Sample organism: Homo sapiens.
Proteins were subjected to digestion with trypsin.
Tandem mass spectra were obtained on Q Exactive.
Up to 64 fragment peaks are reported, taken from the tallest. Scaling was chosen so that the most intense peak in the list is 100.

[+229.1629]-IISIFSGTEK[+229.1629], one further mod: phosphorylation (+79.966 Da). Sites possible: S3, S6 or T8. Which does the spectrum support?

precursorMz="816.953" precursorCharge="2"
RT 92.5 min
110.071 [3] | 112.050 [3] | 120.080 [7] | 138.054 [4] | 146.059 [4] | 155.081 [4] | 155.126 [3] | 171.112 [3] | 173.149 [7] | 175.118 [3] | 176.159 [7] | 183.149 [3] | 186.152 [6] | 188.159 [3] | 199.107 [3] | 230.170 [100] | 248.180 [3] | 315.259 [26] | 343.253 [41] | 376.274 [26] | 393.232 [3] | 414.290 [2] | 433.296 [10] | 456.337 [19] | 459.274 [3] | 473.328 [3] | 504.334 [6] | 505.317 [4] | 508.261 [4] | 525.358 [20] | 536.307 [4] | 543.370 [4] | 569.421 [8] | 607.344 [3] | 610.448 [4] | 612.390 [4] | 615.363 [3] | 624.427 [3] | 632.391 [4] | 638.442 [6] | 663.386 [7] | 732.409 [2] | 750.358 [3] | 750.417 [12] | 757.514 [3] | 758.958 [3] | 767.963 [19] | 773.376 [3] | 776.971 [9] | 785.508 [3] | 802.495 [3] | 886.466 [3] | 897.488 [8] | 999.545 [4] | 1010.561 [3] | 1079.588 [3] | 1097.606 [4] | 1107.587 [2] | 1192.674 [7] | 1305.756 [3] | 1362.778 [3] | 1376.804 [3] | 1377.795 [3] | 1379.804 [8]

Checked against y5 at 750.417, y6 at 897.488 and y7 at 1010.561: S3 fits, no fit for S6. Putting the modification on S3 matches y4 at 663.386, y5 at 750.417 and y6 at 897.488; putting it on T8 does not. The modified residue is S3: [+229.1629]-IIS[+79.9663]IFSGTEK[+229.1629].

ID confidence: 99%
Assigned peaks: immonium F = 120.080, whole tag = 230.170, a1 = 315.259, b1 = 343.253, y1 = 376.274, b2 = 456.337, y2 = 505.317, b3-H3PO4 = 525.358, b4-H3PO4 = 638.442, y4 = 663.386, y5-H2O = 732.409, y5 = 750.417, p-H3PO4^2 = 767.963, b5-H3PO4 = 785.508, y6 = 897.488, y7 = 1010.561, y8-H3PO4 = 1079.588, y9-H3PO4 = 1192.674